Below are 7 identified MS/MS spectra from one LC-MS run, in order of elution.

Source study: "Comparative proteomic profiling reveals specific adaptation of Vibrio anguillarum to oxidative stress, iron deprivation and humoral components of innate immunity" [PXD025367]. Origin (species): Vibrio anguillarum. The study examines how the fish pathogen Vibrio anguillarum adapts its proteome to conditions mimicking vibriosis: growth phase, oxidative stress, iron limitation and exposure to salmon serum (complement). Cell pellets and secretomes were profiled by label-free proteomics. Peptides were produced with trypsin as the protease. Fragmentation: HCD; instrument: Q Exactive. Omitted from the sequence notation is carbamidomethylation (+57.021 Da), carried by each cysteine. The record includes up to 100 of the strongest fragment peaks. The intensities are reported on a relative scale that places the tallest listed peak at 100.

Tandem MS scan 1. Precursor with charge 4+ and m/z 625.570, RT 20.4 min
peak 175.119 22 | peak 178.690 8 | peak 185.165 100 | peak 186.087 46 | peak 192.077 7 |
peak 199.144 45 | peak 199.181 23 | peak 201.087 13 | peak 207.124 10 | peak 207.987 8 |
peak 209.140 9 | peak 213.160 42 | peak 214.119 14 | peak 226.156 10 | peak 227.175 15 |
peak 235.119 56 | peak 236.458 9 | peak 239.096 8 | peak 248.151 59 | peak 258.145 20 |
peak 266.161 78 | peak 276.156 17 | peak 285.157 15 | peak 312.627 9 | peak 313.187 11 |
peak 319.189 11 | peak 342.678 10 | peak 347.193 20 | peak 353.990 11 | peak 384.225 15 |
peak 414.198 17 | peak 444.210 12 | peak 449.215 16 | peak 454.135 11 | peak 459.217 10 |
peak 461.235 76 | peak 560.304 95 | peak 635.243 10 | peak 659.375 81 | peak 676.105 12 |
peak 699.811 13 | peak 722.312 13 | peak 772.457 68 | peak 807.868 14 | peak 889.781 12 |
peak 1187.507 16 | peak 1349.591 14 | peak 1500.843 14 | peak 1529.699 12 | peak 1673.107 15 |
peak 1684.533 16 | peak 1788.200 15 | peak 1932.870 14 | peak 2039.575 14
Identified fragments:
185.165,int. IV-CO
186.087,int. NA
199.144,int. VV
199.181,int. II-CO
201.087,int. AE
207.124,int. PH-CO
213.160,int. IV
214.119,int. VN
227.175,int. II
235.119,int. PH
248.151,b2-H2O
258.145,y2-H2O
266.161,b2
276.156,y2
285.157,int. VNA
313.187,int. VVN
319.189,b3-H2O
347.193,y3
384.225,int. VVNA
414.198,int. VNAE
444.210,y4-NH3
449.215,b4-NH3
461.235,y4
560.304,y5
659.375,y6
772.457,y7
807.868,b14^2
Likeliest peptide: HKAEYTPHVDTGDYIIVVNAEK (prob. 90%)

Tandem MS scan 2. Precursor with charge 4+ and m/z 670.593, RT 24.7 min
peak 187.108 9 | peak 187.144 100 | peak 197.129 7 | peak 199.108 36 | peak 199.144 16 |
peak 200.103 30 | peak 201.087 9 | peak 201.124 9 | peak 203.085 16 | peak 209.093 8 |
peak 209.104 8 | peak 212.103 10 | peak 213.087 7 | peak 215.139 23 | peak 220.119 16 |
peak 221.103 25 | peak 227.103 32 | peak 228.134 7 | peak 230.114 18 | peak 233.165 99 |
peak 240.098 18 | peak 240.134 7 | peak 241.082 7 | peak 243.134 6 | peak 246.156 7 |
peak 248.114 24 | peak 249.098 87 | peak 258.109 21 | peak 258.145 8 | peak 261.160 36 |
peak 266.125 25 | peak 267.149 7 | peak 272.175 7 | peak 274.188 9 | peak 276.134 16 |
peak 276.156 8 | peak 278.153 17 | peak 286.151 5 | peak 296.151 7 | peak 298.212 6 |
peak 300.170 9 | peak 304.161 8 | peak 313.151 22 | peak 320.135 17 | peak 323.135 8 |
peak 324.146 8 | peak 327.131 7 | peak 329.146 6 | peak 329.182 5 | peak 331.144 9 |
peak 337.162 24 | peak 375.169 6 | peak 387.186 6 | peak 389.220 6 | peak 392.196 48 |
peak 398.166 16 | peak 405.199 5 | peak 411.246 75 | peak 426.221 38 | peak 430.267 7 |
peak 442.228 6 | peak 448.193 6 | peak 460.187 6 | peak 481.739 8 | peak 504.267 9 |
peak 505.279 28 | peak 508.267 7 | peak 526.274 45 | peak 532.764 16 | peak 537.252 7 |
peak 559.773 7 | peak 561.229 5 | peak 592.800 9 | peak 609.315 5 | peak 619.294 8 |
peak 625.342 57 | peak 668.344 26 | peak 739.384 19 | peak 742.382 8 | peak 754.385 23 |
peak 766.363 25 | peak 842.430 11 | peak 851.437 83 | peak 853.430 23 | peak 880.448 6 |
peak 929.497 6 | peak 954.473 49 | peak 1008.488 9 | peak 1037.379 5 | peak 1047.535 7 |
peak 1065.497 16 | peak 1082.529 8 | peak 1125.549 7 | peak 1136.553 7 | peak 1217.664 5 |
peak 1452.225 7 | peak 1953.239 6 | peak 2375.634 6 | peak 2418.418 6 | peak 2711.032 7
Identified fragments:
248.114,b2-H2O
249.098,b2-NH3
266.125,b2
274.188,y2
320.135,b3-NH3
329.146,int. AEQ
337.162,b3
411.246,y3
426.221,y7^2
442.228,int. LAEQ
448.193,b4-NH3
481.739,y8-NH3^2
508.267,y4-H2O
526.274,y4
592.800,b11-NH3^2
625.342,y5
742.382,b13-NH3^2
754.385,y6
851.437,y7
954.473,b17-H2O^2
Likeliest peptide: QHAQNSLTIAHWLAEQPEVDHVR (prob. 90%)

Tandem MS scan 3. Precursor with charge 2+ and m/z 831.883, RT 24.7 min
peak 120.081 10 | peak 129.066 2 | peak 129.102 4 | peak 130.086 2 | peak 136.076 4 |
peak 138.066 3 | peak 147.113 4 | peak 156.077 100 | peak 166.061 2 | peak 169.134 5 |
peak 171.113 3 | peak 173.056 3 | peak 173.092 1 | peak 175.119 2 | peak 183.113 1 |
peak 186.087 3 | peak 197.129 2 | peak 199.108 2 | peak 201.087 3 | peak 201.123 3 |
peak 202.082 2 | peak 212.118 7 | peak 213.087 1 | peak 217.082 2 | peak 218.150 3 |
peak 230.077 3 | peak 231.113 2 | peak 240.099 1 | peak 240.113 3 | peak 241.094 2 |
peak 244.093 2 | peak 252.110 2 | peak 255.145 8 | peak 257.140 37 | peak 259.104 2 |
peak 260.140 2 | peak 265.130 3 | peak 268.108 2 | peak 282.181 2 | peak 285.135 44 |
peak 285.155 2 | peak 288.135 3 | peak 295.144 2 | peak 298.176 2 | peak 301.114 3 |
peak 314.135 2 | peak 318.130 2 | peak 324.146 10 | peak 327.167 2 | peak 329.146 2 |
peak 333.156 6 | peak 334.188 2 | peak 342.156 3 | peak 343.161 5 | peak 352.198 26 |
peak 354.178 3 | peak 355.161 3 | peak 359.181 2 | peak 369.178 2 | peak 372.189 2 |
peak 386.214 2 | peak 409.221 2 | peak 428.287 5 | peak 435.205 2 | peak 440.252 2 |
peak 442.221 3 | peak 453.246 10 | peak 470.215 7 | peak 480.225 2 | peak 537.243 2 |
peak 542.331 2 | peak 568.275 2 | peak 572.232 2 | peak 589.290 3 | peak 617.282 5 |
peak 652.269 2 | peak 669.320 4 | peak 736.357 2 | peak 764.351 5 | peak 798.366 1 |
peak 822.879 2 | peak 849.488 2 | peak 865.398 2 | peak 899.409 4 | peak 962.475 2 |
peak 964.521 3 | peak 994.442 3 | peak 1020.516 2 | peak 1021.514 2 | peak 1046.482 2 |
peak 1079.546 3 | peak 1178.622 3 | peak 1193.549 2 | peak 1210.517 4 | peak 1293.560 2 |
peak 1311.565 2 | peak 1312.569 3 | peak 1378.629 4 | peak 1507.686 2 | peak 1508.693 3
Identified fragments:
120.081,imm. F
138.066,y1-H2O
156.077,y1
169.134,int. PV-CO
171.113,int. TP-CO
186.087,int. GQ
197.129,int. PV
199.108,int. TP
217.082,int. TD
255.145,y2
257.140,a2
285.135,b2
295.144,int. FF
298.176,int. TPV
314.135,int. DTP
318.130,int. TDT
324.146,b3-H2O
333.156,int. FGQ
334.188,y3-H2O
342.156,b3
352.198,y3
442.221,a4
453.246,y4
470.215,b4
480.225,int. FGQF
568.275,y5
589.290,a5
617.282,b5
669.320,y6
736.357,a6
764.351,b6
798.366,y7
822.879,precursor-H2O^2
865.398,b7
899.409,y8
994.442,b8
1046.482,y9
1193.549,y10
1210.517,b10
1293.560,b11-H2O
1311.565,b11
1312.569,b11 iso1
1378.629,y12
1507.686,b13
1508.693,b13 iso1
Likeliest peptide: HFGQFFTETDTPVH (prob. 99%)

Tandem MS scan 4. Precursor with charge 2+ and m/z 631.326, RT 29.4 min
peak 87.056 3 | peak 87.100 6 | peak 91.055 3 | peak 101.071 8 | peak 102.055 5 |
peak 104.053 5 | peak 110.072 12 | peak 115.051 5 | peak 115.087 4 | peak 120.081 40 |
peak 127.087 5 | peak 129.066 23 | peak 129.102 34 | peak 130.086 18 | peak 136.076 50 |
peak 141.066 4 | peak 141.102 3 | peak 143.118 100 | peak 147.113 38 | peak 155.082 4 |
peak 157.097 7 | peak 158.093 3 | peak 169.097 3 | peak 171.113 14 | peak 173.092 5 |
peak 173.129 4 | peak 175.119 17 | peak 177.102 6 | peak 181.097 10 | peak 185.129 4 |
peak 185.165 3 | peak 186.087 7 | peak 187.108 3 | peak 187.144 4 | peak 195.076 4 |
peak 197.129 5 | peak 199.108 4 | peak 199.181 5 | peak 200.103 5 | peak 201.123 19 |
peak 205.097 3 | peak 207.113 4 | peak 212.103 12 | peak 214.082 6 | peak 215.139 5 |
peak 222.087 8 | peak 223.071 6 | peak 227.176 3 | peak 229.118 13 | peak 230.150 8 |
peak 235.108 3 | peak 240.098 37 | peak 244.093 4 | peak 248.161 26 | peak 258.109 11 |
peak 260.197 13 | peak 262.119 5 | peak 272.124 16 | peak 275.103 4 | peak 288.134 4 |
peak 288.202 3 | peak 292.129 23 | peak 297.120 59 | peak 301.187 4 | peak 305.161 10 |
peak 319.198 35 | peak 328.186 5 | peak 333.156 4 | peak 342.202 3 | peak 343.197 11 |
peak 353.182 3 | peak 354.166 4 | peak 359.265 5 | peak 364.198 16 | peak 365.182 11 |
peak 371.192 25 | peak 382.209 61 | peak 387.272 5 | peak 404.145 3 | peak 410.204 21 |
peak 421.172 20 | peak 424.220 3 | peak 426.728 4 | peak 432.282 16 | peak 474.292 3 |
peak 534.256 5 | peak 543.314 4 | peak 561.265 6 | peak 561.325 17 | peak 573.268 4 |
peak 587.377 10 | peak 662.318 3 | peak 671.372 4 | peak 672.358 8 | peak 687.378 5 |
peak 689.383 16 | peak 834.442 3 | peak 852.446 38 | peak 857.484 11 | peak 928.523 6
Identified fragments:
101.071,imm. Q
102.055,imm. E
129.102,y1-H2O
130.086,y1-NH3
136.076,imm. Y
147.113,y1
212.103,a2
222.087,b2-H2O
223.071,b2-NH3
230.150,y2-H2O
240.098,b2
248.161,y2
297.120,b3
301.187,y3-H2O
319.198,y3
353.182,int. QEI-H2O
371.192,int. QEI
382.209,a4
410.204,b4
421.172,int. YQE
426.728,y7^2
432.282,y4
534.256,int. IYQE
543.314,y5-H2O
561.325,y5
573.268,b5
671.372,y6-H2O
672.358,y6-NH3
689.383,y6
834.442,y7-H2O
852.446,y7
Likeliest peptide: [Gln->pyro-Glu]-QQGIYQEIATK (prob. 99%)
Further peaks fit a co-eluting peptide: AGGFAGLNADVLR [z=2] - b2 129.066, y1 175.119, b3 186.087, y2 288.202, b4 333.156, y3 387.272, y6 687.378, y8 857.484, y9 928.523

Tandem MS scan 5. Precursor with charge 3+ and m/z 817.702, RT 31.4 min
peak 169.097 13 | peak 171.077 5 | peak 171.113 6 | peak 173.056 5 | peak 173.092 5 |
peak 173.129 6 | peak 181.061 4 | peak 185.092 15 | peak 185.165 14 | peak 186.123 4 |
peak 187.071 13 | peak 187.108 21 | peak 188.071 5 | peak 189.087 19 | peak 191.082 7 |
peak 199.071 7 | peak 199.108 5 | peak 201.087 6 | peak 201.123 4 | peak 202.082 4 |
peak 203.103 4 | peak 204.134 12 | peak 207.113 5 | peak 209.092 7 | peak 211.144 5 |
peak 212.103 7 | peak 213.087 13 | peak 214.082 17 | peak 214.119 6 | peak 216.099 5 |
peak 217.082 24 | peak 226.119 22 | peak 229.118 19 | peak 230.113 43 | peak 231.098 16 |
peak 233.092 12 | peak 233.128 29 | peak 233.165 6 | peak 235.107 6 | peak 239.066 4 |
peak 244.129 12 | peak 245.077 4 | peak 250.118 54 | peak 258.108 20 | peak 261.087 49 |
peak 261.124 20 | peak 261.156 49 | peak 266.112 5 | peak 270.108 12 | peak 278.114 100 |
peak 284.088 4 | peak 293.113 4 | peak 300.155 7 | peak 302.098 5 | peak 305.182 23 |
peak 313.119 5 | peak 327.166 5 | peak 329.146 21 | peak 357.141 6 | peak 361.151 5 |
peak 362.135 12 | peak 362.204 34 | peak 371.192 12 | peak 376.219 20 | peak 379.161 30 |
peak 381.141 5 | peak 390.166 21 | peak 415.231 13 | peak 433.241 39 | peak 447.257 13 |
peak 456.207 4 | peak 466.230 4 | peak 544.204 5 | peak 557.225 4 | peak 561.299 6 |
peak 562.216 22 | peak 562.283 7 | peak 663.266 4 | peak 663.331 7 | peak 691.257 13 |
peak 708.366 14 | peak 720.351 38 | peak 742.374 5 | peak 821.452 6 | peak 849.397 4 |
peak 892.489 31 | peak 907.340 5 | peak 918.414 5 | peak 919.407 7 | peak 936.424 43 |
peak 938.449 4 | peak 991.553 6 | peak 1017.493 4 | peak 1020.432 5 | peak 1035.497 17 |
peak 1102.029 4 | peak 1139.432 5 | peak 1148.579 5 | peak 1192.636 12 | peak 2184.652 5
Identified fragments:
169.097,int. VS-H2O
171.113,int. TP-CO
173.056,int. GD
173.092,y3-NH3^2
187.071,int. EG
187.108,int. VS
189.087,int. ES-CO
199.071,int. ES-H2O
199.108,int. TP
201.087,int. EA
203.103,int. TE-CO
207.113,int. SF-CO
213.087,int. TE-H2O
216.099,int. TN
217.082,int. ES
231.098,int. TE
233.128,int. PY-CO
235.107,int. SF
244.129,y2-NH3
245.077,int. DE
250.118,a2
261.087,b2-NH3
261.124,int. PY
261.156,y2
278.114,b2
284.088,int. EGD-H2O
293.113,int. YE
302.098,int. EGD
361.151,b3-H2O
362.135,b3-NH3
362.204,y3
379.161,b3
390.166,int. PYE
415.231,y4-H2O
433.241,y4
447.257,int. SFLV
562.216,int. PYEGD
562.283,y5
663.331,y6
691.257,int. PYEGDE
720.351,y7
849.397,y8
918.414,y9-H2O
919.407,y9-NH3
936.424,y9
1017.493,y10-H2O
1035.497,y10
1148.579,y11
Likeliest peptide: NYTPYEGDESFLVSEGTEATNK (prob. 99%)

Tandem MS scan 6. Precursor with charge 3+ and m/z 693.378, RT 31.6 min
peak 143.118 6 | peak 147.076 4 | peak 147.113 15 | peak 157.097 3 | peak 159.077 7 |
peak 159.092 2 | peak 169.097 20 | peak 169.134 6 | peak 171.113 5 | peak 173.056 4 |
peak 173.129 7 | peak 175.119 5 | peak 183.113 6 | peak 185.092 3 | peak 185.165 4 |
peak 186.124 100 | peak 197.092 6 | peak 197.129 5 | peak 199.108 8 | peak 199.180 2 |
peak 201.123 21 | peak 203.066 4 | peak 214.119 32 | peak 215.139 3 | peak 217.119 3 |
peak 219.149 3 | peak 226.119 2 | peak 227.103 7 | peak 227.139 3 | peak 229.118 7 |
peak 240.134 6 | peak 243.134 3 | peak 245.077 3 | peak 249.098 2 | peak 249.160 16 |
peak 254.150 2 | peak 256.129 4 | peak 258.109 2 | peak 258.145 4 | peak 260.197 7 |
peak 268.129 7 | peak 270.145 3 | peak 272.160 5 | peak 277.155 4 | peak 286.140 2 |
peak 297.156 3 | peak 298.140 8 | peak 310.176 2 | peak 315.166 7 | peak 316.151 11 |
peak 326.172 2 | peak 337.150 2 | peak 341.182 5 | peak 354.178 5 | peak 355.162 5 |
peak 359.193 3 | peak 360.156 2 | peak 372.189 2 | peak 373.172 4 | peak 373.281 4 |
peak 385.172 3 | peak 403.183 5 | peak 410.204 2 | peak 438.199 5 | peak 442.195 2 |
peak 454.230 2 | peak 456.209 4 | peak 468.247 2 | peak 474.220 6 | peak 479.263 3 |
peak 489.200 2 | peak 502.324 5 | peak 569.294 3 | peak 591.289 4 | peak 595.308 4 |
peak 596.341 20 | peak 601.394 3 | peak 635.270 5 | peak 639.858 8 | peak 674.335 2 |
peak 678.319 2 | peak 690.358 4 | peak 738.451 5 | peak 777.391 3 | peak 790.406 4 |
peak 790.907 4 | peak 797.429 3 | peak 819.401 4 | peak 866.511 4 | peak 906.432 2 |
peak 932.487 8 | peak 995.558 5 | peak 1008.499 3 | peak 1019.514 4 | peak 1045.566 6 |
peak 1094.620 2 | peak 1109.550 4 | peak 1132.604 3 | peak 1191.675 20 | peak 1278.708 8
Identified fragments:
143.118,int. GL-CO
147.113,y1
157.097,int. SP-CO
159.077,int. TG
169.134,int. PV-CO
171.113,int. GL
173.129,int. VT-CO
183.113,int. VT-H2O
185.092,int. SP
186.124,a2
197.092,b2-NH3
197.129,int. PV
201.123,int. VT
203.066,int. SD
214.119,b2
215.139,int. EL-CO
229.118,int. DL
240.134,int. VTG-H2O
243.134,int. EL
254.150,int. TGL-H2O
258.109,int. EQ
258.145,int. VTG
260.197,y2
272.160,int. TGL
297.156,b3-H2O
298.140,b3-NH3
315.166,b3
316.151,int. LSD
326.172,int. PVE
354.178,b4-H2O
355.162,b4-NH3
359.193,int. TGLS
372.189,b4
373.172,int. GLSD
373.281,y3
403.183,int. SDLS
454.230,int. PVEQ
468.247,b5-NH3
479.263,int. HVEL
502.324,y4
591.289,int. PVEQH
596.341,y10^2
601.394,y5
639.858,y11^2
690.358,int. PVEQHV
738.451,y6
797.429,y14^2
866.511,y7
995.558,y8
1094.620,y9
1191.675,y10
1278.708,y11
Likeliest peptide: NVTGLSDLSPVEQHVELIK (prob. 99%)

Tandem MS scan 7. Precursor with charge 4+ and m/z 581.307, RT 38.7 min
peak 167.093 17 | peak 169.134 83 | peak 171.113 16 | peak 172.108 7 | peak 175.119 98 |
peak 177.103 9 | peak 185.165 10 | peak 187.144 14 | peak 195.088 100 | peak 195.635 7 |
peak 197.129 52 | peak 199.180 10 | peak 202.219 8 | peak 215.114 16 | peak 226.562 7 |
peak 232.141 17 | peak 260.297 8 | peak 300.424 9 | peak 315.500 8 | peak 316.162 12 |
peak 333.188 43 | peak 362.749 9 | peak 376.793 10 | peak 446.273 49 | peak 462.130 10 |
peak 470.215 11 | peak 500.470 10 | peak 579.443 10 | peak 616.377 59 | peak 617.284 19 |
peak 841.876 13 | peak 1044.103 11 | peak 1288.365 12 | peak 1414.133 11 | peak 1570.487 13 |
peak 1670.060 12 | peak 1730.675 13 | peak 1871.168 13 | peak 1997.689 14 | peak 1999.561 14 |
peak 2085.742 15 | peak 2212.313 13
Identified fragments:
167.093,a2
169.134,int. PV-CO
171.113,int. GI
175.119,y1
195.088,b2
197.129,int. PV
215.114,y2-NH3
232.141,y2
316.162,y3-NH3
333.188,y3
446.273,y4
470.215,b5
616.377,y6
617.284,b6
Likeliest peptide: HGFAGFPVVSDHNELVGIITGR (prob. 90%)